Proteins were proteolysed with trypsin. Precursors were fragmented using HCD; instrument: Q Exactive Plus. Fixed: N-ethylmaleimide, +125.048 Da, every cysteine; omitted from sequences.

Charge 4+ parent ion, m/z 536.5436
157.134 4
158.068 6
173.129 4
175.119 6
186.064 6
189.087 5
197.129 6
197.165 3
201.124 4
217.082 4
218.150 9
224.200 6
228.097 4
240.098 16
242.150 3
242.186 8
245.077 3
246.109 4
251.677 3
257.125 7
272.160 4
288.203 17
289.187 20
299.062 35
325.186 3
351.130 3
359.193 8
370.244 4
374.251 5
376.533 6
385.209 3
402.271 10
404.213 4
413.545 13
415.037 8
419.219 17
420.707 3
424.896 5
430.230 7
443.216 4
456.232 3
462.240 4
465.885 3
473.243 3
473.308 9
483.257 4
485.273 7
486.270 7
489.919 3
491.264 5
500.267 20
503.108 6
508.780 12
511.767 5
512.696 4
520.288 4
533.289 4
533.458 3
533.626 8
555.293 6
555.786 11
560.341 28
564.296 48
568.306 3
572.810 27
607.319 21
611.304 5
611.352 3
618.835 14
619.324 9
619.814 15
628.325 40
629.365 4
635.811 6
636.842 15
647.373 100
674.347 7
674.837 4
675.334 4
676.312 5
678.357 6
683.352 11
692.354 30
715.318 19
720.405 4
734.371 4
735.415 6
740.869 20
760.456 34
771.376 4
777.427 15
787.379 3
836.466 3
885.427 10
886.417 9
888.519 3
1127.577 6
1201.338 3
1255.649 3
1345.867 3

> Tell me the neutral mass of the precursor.
Neutral mass: 2142.145 Da; formula: (m/z − 1.00728) × 4.

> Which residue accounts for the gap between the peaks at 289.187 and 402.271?
Measured gap 113.084 versus residue mass 113.084: a match to leucine or isoleucine (L/I).

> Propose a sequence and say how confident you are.
LKQDLHTYQQQLSSAIAAK, 99%

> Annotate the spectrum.
201.124 (y2-NH3) | 218.150 (y2) | 228.097 (internal-SSA-H2O) | 242.150 (internal-QL) | 242.186 (b2) | 246.109 (internal-SSA) | 257.125 (internal-QQ) | 272.160 (y3-NH3) | 289.187 (y3) | 359.193 (internal-LSSA) | 370.244 (b3) | 376.533 (b9³⁺) | 402.271 (y4) | 419.219 (b10³⁺) | 473.308 (y5) | 485.273 (b4) | 491.264 (b8-H2O²⁺) | 500.267 (b8²⁺) | 555.293 (b9-H2O²⁺) | 555.786 (b9-NH3²⁺) | 560.341 (y6) | 564.296 (b9²⁺) | 619.324 (b10-H2O²⁺) | 619.814 (b10-NH3²⁺) | 628.325 (b10²⁺) | 629.365 (y7-H2O) | 647.373 (y7) | 683.352 (b11-H2O²⁺) | 692.354 (b11²⁺) | 735.415 (b6) | 760.456 (y8) | 836.466 (b7) | 888.519 (y9) | 1127.577 (b9) | 1255.649 (b10)

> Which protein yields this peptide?
Nucleoprotein TPR (Mgtor, A1Z8P9), residues 137 to 155; it is shared, with other genes numbering 1.

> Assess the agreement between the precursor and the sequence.
That is an error of +0.9 ppm, since the calculated m/z is 536.5431.

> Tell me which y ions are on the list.
y2, y3, y4, y5, y6, y7, y8 and y9.